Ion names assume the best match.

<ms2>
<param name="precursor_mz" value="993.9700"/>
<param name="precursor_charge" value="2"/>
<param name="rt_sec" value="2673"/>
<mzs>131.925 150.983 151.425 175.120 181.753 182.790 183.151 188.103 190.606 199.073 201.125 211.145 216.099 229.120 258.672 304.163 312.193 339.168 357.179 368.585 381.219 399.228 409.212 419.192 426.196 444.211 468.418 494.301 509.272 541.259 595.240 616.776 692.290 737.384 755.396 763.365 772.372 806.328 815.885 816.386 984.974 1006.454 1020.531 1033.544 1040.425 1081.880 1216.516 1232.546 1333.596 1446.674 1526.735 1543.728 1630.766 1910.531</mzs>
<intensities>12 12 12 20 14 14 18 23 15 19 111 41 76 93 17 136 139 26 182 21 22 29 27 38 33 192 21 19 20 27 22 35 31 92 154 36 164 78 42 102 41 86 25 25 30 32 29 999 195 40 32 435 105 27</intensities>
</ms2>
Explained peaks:
175.120  y1 +R
304.163  y2 +E
419.192  y3 +D
692.290  y6 +GTD
806.328  y7 +N
1006.454  y9 +SI
1232.546  y11 +PE
616.776  y11++
1333.596  y12 +T
1446.674  y13 +L
1543.728  y14 +P
772.372  y14++
1630.766  y15 +S
815.885  y15++
229.120  b2 +DL
357.179  b3 +Q
444.211  b4 +S
755.396  b7 +PLT
763.365  y14-H2O++
339.168  b3-H2O
737.384  b7-H2O
201.125  a2
984.974  prec-H2O++
183.151  internal-PL-CO
188.103  internal-QS-CO
211.145  internal-PL
216.099  internal-QS
312.193  internal-PLT
399.228  internal-SPLT
Candidates: {"DLQSPLTPESINGTDDER": "confident, 99%"}
Chemical formula: C81H131N23O35
Precursor error: +3.9 ppm
Bonds covered: 12 of 17
Protein match: Homer protein homolog 1 (HOMER1, Q86YM7)
Protein positions: 135-152
Precursor neutral mass: 1985.925 Da

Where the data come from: Biological source: Homo sapiens. For these spectra the fragmentation method was HCD.